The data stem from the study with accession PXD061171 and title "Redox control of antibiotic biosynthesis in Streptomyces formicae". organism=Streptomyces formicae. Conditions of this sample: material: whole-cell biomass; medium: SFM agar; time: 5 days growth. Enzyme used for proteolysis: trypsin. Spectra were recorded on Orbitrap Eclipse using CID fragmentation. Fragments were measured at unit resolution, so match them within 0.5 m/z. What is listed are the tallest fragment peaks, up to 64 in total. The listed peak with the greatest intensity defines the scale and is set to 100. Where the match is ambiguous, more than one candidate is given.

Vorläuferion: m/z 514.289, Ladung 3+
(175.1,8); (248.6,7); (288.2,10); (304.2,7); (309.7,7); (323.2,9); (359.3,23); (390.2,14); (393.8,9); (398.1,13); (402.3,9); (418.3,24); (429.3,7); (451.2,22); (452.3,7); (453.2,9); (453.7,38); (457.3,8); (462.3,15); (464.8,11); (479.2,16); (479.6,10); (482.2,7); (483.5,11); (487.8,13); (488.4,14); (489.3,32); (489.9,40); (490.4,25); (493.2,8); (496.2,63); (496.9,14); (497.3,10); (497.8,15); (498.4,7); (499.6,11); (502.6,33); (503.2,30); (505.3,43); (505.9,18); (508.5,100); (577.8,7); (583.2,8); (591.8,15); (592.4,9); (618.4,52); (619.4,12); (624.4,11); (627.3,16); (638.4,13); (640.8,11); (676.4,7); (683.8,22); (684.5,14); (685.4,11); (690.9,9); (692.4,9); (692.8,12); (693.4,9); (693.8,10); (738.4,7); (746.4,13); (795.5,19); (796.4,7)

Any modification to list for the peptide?
Yes. Present: a TMTpro tag on the N-terminus.

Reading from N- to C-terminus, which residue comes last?
R (arginine).

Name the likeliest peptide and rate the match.
[TMTpro]-LAEQGNQHALR (high, 99%)

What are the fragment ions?
175.1: y1
248.6: y4(2+)
288.2: y2
309.7: b3(2+)
359.3: y3
398.1: y7(2+)
402.3: b5(2+)
418.3: b1
462.3: y8(2+)
489.3: b2
496.2: y4
508.5: prec-H2O(3+)
591.8: b8(2+)
618.4: b3
619.4: b3+i
624.4: y5
627.3: b9(2+)
683.8: b10(2+)
738.4: y6
746.4: b4
795.5: y7
796.4: y7+i